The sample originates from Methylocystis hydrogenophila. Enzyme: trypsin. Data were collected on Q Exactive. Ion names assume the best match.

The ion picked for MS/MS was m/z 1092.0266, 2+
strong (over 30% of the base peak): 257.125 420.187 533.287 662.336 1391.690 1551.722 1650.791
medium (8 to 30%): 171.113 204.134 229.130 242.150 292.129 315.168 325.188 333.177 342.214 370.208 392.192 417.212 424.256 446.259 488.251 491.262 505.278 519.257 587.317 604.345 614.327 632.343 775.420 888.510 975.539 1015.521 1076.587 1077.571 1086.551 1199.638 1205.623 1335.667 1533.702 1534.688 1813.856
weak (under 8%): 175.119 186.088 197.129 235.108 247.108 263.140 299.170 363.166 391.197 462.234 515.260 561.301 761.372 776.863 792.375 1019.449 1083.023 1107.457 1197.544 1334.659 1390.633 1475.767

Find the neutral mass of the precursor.
2182.039 Da, calculated as (m/z − 1.00728) × 2.

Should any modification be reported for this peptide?
Yep: carbamidomethylation on C8.

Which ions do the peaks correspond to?
204.134 -> y2 +GK | 333.177 -> y3 +E | 446.259 -> y4 +L | 533.287 -> y5 +S | 662.336 -> y6 +E | 775.420 -> y7 +L | 888.510 -> y8 +L | 975.539 -> y9 +S | 1076.587 -> y10 +T | 1205.623 -> y11 +E | 1334.659 -> y12 +E | 1391.690 -> y13 +G | 1551.722 -> y14 +C(+57.02) | 1813.856 -> y16 +YV | 171.113 -> b2 +IG | 242.150 -> b3 +A | 299.170 -> b4 +G | 370.208 -> b5 +A | 632.343 -> b7 +YV | 792.375 -> b8 +C(+57.02) | 1107.457 -> b11 +GEE | 1650.791 -> b16 | 315.168 -> y3-H2O | 1533.702 -> y14-H2O | 1534.688 -> y14-NH3 | 515.260 -> b6-H2O | 614.327 -> b7-H2O | 1390.633 -> b14-H2O | 342.214 -> a5 | 604.345 -> a7 | 1083.023 -> parent-H2O^2+ | 186.088 -> int(GAG) | 235.108 -> int(AY) | 257.125 -> int(GAGA) | 263.140 -> int(YV) | 292.129 -> int(GAY) | 363.166 -> int(AGAY) | 391.197 -> int(GAYV) | 1335.667 -> y12 isotope

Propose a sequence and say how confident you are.
IGAGAYVC(+57.02)GEETSLLESLEGK
Certainty: very strong, 99%
Could also be: none close

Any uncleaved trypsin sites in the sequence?
No missed sites.